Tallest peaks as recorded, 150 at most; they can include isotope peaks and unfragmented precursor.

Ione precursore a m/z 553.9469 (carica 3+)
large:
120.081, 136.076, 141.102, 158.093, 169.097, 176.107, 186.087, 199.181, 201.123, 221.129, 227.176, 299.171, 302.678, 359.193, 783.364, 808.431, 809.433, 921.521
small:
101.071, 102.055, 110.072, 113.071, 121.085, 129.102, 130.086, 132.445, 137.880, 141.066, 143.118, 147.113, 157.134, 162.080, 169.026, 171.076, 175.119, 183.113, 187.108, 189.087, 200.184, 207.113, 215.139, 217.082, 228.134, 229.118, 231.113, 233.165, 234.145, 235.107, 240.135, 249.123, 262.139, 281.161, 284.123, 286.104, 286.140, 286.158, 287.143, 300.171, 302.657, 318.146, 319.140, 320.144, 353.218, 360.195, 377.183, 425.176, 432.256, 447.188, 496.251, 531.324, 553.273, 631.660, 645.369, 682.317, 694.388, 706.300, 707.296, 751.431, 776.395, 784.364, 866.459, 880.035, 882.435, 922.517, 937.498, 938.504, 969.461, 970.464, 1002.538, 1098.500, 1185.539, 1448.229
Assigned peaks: y1 +K at 147.113, y2 +D at 262.139, y3 +P at 359.193, y4 +H at 496.251, y6 +EG at 682.317, y7 +T at 783.364, y8 +V at 882.435, y9 +S at 969.461, y10 +E at 1098.500, y11 +S at 1185.539, b2 +LL at 227.176, y1-H2O at 129.102, y1-NH3 at 130.086, a2 at 199.181, int TEGH at 425.176, immonium E at 102.055, immonium H at 110.072, immonium F at 120.081, immonium F isotope at 121.085, a2 isotope at 200.184, y3 isotope at 360.195, y7 isotope at 784.364, y9 isotope at 970.464
Putative IDs:
1) LLFTSESVTEGHPDK (prob. 90%)
2) ILFTSESVTEGHPDK (prob. 10%)
These differ only by I and L, which have the same mass.
Modifications: none; Chemical formula: C73H114N18O26; Monoisotopic mass: 1658.8152 Da; Error: +2.2 ppm; Share of listed intensity explained: 36%; Measured neutral mass: 1658.819 Da; Order taken from the database: F3-T4, E10-G11

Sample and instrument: Methodological study of metaproteomics on mouse faeces, assessing sample preparation (with or without low speed centrifugation to remove debris) and data analysis strategies such as metagenome-derived versus single-organism databases and one- versus two-step searches. Metaproteome results are compared with metagenome taxonomy and function. Faecal microbial cells extracted in phosphate/Tween buffer, SDS lysis with bead beating, acetone/methanol precipitation, LysC/trypsin digestion, C18 StageTips; EASY-nLC 1200 with 20 cm C18 column, 113 min gradient, Q Exactive HF top-12 DDA with HCD. Sample conditions: organism: mouse gut metagenome; material: faeces. Enzymatic digestion was performed using trypsin. Fragmentation by HCD; spectra measured on Q Exactive HF.